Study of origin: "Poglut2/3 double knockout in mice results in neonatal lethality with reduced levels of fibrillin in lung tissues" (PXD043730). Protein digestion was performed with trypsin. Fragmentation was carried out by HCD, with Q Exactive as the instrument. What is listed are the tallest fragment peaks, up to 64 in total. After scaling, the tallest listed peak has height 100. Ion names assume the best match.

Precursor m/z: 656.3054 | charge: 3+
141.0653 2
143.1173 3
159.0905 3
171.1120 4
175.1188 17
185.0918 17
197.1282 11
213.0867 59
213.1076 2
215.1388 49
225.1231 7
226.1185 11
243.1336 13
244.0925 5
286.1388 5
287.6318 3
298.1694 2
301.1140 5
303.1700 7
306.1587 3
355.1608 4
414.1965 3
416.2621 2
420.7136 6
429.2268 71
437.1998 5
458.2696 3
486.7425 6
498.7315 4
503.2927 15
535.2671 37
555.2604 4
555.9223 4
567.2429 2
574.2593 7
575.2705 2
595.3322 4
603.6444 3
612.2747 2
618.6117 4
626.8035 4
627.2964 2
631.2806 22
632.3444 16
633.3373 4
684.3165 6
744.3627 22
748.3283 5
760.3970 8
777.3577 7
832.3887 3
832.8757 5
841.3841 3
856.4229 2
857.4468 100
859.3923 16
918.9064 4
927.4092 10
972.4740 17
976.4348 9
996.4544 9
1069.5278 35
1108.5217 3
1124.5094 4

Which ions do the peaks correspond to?
m/z 143.1173: a2
m/z 159.0905: Imm-W
m/z 171.1120: b2
m/z 175.1188: y1
m/z 286.1388: b3
m/z 287.6318: y4++
m/z 301.1140: int GDQ
m/z 306.1587: y2
m/z 414.1965: b4
m/z 437.1998: y3
m/z 498.7315: y8++
m/z 574.2593: y4
m/z 612.2747: b10++
m/z 618.6117: y15+++
m/z 626.8035: y10++
m/z 631.2806: y5
m/z 684.3165: y11++
m/z 744.3627: y6
m/z 777.3577: y12++
m/z 832.3887: y13-H2O++
m/z 832.8757: y13-NH3++
m/z 841.3841: y13++
m/z 859.3923: y7
m/z 918.9064: y15-NH3++
m/z 927.4092: y15++
m/z 996.4544: y8
m/z 1108.5217: b9
m/z 1124.5094: y9

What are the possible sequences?
IGDQWDKQHDLGHMMR [near certain, 99%]
Probable second peptide in the scan: ELPDPQESIQR (2+), giving b2 243.1336, y3 416.2621, y4 503.2927, y6 760.3970, y7 857.4468, y8 972.4740, y9 1069.5278